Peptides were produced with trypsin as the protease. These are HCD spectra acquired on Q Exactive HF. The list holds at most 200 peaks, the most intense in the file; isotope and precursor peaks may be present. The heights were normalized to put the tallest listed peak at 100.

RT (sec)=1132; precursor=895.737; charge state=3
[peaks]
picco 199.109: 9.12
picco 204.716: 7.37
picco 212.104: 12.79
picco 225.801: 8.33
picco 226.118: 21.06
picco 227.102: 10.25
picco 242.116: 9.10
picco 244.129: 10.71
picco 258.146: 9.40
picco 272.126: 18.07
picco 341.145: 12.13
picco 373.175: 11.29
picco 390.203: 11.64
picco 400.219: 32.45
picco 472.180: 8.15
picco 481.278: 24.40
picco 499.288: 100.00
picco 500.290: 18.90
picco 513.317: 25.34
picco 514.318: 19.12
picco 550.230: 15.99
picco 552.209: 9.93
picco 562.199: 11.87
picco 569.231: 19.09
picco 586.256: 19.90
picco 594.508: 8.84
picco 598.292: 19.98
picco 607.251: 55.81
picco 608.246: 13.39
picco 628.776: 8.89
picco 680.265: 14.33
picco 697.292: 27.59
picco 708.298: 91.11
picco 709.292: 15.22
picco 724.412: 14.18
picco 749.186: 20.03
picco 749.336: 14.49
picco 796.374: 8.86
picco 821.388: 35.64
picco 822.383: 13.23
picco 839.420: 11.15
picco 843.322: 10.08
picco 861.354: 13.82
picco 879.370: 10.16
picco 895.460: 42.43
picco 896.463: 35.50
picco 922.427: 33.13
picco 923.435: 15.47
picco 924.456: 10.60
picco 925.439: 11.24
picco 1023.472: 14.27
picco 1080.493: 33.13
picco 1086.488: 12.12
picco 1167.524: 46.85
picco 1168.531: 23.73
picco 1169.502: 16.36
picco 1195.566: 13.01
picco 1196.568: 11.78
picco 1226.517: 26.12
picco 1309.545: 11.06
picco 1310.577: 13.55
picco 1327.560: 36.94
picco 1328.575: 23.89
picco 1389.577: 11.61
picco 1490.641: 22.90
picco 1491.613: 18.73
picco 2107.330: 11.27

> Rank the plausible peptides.
DGVKVPQDNNQYC[+57.0215]SGTTLTGC[+57.0215]NEK
Confidence: 0.99

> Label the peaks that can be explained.
499.288 b5, 708.298 y6, 607.251 y5, 1167.524 y11, 1327.560 y12, 821.388 y7, 922.427 y8, 1080.493 y10, 400.219 b4, 697.292 int PQDNNQ, 481.278 b5-H2O, 1168.531 y11 iso1, 1490.641 y13, 226.118 int PQ, 598.292 b11++, 569.231 int PQDNN, 500.290 b5 iso1, 272.126 b3, 550.230 y4, 923.435 y8 iso1, 1023.472 y9, 724.412 b7, 1195.566 b11, 341.145 int PQD, 1196.568 b11 iso1, 390.203 y3, 373.175 y3-NH3, 839.420 b8, 1309.545 y12-H2O, 244.129 a3, 258.146 y2-H2O, 472.180 int QDNN